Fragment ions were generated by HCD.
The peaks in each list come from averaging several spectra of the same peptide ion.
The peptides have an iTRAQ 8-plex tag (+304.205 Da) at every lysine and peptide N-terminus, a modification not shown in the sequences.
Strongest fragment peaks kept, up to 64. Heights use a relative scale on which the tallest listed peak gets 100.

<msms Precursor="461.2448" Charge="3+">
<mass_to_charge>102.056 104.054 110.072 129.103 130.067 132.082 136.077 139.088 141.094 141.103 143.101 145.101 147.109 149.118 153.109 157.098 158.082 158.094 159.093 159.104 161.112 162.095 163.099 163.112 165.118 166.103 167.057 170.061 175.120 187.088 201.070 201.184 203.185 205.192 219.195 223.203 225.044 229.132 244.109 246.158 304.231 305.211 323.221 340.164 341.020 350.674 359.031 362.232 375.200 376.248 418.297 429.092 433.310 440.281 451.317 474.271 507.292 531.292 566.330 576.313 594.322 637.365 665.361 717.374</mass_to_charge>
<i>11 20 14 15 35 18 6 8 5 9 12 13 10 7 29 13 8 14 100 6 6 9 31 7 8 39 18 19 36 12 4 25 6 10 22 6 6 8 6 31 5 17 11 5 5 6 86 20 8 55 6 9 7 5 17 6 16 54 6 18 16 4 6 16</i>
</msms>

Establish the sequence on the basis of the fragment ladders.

Neutral precursor mass: 1380.713 Da, from m/z 461.2448 at charge 3+.

y series from the C-terminal end, starting value H2O + H+ (19.018):
y1 175.120: +156.102 = R
y2 246.158: +71.038 = A
y3 375.200: +129.042 = E
y4 474.271: +99.071 = V
y5 531.292: +57.021 = G
y6 717.374: +186.082 = W
Last y -> MH+ (whole peptide): 664.35 = a gap that this step does not resolve

Series: b; read from: N-terminus; start: a proton (1.007):
b1 376.248: +375.241 = A with the terminal +304.21
b2 507.292: +131.044 = M
b3 594.322: +87.030 = S
b4 665.361: +71.039 = A

It matches AMSAWGVEAR, which is 1380.713 Da by calculation.

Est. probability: 0.99
Peak assignments: 175.120 y1, 246.158 y2, 375.200 y3, 474.271 y4, 531.292 y5, 717.374 y6, 376.248 b1, 507.292 b2, 594.322 b3, 665.361 b4, 158.094 y1-NH3, 229.132 y2-NH3, 350.674 y6-NH3(2+), 576.313 b3-H2O, 566.330 a3, 637.365 a4, 102.056 imm. E, 104.054 imm. M, 159.093 imm. W, 305.211 intact tag